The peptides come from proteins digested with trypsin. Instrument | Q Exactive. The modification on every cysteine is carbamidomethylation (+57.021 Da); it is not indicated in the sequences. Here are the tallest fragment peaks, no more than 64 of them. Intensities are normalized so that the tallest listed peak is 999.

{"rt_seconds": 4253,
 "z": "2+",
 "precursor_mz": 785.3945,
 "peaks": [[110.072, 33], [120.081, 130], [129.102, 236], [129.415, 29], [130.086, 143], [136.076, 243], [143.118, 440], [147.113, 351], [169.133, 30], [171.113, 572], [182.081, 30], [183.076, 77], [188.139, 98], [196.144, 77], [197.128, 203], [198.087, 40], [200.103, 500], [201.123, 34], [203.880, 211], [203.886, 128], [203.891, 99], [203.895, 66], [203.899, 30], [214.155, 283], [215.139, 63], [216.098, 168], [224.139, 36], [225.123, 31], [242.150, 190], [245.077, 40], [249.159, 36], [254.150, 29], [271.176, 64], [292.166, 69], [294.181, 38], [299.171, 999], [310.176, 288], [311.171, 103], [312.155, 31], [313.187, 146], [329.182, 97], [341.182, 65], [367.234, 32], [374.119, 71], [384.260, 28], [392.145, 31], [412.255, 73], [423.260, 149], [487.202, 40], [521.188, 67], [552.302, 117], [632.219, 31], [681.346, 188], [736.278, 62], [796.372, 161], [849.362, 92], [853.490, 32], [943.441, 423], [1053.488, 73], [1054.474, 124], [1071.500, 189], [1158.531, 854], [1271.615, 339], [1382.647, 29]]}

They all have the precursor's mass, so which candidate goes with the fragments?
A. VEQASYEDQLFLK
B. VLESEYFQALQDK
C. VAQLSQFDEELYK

The peptide is VAQLSQFDEELYK (C). Count the b and y ions that match: 1 for A, 1 for B and 13 for C.

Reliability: high
Annotated peaks: [(147.11, "y1"), (310.18, "y2"), (423.26, "y3"), (552.30, "y4"), (681.35, "y5"), (796.37, "y6"), (943.44, "y7"), (1071.50, "y8"), (1158.53, "y9"), (1271.62, "y10"), (171.11, "b2"), (299.17, "b3"), (412.26, "b4"), (129.10, "y1-H2O"), (130.09, "y1-NH3"), (292.17, "y2-H2O"), (1053.49, "y8-H2O"), (1054.47, "y8-NH3"), (1382.65, "y11-NH3"), (143.12, "a2"), (271.18, "a3"), (384.26, "a4"), (198.09, "internal SQ-H2O"), (200.10, "internal AQ"), (201.12, "internal LS"), (214.16, "internal QL-CO"), (216.10, "internal SQ"), (242.15, "internal QL"), (245.08, "internal DE"), (311.17, "internal QLS-H2O"), (313.19, "internal AQL"), (329.18, "internal QLS"), (374.12, "internal DEE"), (392.15, "internal FDE"), (487.20, "internal DEEL"), (521.19, "internal FDEE"), (120.08, "imm. F"), (136.08, "imm. Y")]